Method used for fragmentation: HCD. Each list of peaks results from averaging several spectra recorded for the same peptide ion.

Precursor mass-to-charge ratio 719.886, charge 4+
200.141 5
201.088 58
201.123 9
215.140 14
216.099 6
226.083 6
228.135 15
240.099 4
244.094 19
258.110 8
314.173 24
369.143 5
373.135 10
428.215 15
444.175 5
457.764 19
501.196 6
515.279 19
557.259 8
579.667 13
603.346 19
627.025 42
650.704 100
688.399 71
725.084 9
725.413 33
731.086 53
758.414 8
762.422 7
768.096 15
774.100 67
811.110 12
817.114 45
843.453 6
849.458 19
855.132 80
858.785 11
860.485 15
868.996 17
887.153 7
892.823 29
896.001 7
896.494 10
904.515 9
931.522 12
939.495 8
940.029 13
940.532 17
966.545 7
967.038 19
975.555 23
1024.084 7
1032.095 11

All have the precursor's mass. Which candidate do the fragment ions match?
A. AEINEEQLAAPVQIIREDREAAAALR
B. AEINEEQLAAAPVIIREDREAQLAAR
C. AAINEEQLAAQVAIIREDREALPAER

B, i.e. AEINEEQLAAAPVIIREDREAQLAAR.

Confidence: high, 99%
Labelled peaks:
- internal IN-CO, 200.141
- b(2)+, 201.088
- internal NE-CO, 216.099
- internal NE-H2O, 226.083
- internal IN, 228.135
- internal EQ-H2O, 240.099
- internal NE, 244.094
- internal EQ, 258.110
- b(3)+, 314.173
- internal NEE, 373.135
- b(4)+, 428.215
- y(8)++, 457.764
- internal NEEQ, 501.196
- y(9)++, 515.279
- b(5)+, 557.259
- y(15)+++, 579.667
- y(16)+++, 603.346
- y(17)+++, 627.025
- y(18)+++, 650.704
- y(19)+++, 688.399
- y(20)+++, 731.086
- y(7)+, 758.414
- y(13)-NH3++, 762.422
- y(21)+++, 774.100
- y(22)+++, 817.114
- y(23)+++, 855.132
- y(15)-NH3++, 860.485
- y(15)++, 868.996
- y(24)+++, 892.823
- y(16)-NH3++, 896.001
- y(16)-NH3++ 13C, 896.494
- y(16)++, 904.515
- y(17)-NH3++, 931.522
- y(17)++, 940.029
- y(17)++ 13C, 940.532
- y(18)-H2O++, 966.545
- y(18)-NH3++, 967.038
- y(18)++, 975.555
- y(19)++, 1032.095